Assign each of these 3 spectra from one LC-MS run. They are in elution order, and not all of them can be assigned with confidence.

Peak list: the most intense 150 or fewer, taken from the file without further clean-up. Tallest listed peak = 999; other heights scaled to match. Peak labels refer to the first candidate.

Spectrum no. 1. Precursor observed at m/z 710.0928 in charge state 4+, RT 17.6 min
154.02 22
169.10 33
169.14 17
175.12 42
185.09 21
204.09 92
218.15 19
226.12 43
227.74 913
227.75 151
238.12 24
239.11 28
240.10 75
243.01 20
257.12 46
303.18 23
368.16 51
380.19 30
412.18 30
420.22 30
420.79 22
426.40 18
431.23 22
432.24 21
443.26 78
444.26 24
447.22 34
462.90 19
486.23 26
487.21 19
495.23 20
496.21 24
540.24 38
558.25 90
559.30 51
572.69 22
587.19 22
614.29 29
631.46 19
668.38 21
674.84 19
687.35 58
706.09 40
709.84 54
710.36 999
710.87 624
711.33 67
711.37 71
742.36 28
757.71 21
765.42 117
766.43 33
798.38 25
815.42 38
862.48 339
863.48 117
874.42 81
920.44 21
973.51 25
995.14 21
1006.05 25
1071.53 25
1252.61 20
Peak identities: 175.12 y1, 303.18 y2, 431.23 y3, 486.23 b4, 559.30 y4, 614.29 b5, 687.35 y5, 742.36 b6, 798.38 y6-NH3, 815.42 y6, 920.44 y14^2, 1071.53 y8
Peptide call: YPPQQQQQQQQQQQQQQQQQQR
Match confidence: 90%
Molecular formula: C115H181N43O42; Precursor error: +2.5 ppm; Residues the ladder does not order: Y1-Q4

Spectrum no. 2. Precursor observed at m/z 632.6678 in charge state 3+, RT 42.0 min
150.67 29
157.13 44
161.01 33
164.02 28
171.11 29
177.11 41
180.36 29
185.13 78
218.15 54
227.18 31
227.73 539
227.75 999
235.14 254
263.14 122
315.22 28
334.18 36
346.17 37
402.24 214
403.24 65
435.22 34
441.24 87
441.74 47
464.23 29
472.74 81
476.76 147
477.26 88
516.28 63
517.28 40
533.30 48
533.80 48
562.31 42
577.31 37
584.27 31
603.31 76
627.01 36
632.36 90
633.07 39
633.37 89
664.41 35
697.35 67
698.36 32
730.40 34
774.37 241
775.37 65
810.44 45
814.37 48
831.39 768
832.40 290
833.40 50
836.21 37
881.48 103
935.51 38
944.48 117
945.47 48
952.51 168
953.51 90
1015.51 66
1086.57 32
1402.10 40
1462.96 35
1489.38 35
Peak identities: 157.13 internal-LA-CO, 171.11 internal-VA, 185.13 internal-LA, 218.15 y2, 227.18 internal-LL, 235.14 a2, 263.14 b2, 334.18 b3, 402.24 y4, 403.24 y4 isotope, 435.22 internal-ASYL, 464.23 y10-NH3^2, 472.74 y10^2, 516.28 y5, 517.28 y5 isotope, 584.27 b5, 603.31 y6, 697.35 b6, 698.36 b6 isotope, 774.37 y8, 775.37 y8 isotope, 810.44 b7, 814.37 y9-NH3, 831.39 y9, 832.40 y9 isotope, 833.40 y9 2nd isotope, 881.48 b8, 944.48 y10, 952.51 b9, 953.51 b9 isotope, 1015.51 y11
Peptide call: YVASYLLAALGGNSNPSAK
Match confidence: 99%
Molecular formula: C85H134N22O27; Precursor error: +1.4 ppm; Residues the ladder does not order: Y1-V2, S4-Y5, G12-N13, P16-S17, A18-K19

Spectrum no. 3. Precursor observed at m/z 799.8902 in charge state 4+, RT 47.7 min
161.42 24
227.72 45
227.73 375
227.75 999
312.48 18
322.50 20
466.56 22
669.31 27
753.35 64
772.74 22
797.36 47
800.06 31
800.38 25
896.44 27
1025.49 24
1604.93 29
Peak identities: 669.31 y5, 753.35 b7, 797.36 y6, 896.44 y7
Peptide call: THTQDAVPLTLGQEFSGYVQQVQYAMER
Match confidence: 60%

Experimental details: The digestion used trypsin. Dissociation method: HCD.